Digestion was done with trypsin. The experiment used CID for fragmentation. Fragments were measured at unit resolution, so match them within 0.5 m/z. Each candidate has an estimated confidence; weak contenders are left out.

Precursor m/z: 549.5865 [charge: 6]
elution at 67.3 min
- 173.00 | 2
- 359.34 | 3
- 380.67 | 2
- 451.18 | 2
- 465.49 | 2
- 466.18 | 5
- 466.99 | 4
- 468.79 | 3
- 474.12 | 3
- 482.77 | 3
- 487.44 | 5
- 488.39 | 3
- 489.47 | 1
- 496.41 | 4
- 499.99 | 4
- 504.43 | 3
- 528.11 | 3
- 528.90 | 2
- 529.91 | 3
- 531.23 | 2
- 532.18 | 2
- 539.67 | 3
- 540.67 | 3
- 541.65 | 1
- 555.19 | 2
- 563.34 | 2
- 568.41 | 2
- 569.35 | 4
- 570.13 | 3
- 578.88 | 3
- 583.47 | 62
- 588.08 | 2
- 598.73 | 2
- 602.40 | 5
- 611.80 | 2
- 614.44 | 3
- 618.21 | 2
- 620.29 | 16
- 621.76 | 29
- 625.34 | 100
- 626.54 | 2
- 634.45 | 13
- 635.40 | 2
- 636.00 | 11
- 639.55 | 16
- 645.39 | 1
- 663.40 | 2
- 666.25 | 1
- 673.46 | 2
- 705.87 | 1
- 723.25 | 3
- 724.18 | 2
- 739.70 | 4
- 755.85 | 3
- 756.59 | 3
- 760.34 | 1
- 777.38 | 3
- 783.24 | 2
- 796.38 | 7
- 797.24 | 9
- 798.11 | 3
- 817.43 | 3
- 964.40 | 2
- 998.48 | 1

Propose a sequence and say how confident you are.
TADKDNDGFLTKEEFADFLHPEEAEHMR (99%)

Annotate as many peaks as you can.
b2 (173.00); b5 (531.23); y15^3 (620.29); b8 (817.43)